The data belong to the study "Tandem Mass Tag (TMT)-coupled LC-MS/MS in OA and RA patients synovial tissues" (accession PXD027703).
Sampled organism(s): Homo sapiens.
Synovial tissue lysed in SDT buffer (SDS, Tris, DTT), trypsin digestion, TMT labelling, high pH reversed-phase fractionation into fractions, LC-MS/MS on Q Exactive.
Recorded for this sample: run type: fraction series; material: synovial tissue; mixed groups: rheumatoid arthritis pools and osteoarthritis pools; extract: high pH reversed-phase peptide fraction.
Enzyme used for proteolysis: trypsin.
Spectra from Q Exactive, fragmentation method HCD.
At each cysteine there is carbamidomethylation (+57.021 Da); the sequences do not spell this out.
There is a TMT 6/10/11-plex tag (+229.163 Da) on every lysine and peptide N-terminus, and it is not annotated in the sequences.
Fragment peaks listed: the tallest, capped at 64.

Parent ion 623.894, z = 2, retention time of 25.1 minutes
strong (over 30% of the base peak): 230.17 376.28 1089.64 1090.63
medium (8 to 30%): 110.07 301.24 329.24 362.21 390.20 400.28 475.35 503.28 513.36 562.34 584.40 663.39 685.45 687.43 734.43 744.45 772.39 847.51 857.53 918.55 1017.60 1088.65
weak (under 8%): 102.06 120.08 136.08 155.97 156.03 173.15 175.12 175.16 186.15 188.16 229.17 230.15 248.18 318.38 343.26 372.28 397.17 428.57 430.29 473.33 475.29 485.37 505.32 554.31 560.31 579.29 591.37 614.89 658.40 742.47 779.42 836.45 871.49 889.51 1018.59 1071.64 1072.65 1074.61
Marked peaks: E immonium (102.06) | cleaved tag (230.17) | a1 (301.24) | b1 (329.24) | a2 (372.28) | y1 (376.28) | b2 (400.28) | a3 (485.37) | y2 (505.32) | b3 (513.36) | y3 (562.34) | b4 (584.40) | precursor-18^2 (614.89) | y4 (663.39) | b5 (685.45) | y5 (734.43) | b6 (742.47) | y6 (847.51) | y7 (918.55)
Match: VALATGEK
Probability: 0.99
Mods: only the fixed ones; Calculated mass: 1245.7698 Da; Cleavages seen: 7 of 7; Observed mass: 1245.773 Da